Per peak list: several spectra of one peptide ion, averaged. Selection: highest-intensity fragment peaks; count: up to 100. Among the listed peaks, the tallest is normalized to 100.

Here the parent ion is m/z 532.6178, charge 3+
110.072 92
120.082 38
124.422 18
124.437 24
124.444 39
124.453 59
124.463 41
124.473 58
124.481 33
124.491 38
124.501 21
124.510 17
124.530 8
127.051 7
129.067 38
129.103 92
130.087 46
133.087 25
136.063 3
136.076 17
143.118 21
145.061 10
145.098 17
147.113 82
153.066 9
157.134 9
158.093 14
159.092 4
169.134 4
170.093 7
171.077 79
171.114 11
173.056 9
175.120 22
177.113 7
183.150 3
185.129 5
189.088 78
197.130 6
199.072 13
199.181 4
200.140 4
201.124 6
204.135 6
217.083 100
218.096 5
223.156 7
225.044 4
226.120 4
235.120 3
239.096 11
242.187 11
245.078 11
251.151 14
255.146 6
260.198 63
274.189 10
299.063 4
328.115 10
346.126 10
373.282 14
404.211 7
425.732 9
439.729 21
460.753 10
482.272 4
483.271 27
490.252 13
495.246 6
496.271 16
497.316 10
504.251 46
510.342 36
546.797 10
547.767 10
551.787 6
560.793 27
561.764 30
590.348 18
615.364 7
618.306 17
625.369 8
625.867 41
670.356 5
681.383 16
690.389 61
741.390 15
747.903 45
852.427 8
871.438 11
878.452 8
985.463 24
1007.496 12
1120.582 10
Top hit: TDEAADRVIDHLIK, secure, 99%
Modifications: none; Bond coverage: 10 of 13; Protein match: Relaxosome protein TraY (traY, P06627); Position in protein: 94-107
What each peak is:
217.083  b2
110.072  immonium H
129.103  y1-H2O
147.113  y1
189.088  a2
260.198  y2
690.389  y12++
130.087  y1-NH3
747.903  y13++
625.867  y11++
510.342  y4
590.348  y10++
681.383  y12-H2O++
373.282  y3
199.072  b2-H2O
242.187  y2-H2O
346.126  b3
497.316  y8++
328.115  b3-H2O
625.369  y5

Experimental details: Sample origin: Escherichia coli. The fragmentation method was HCD.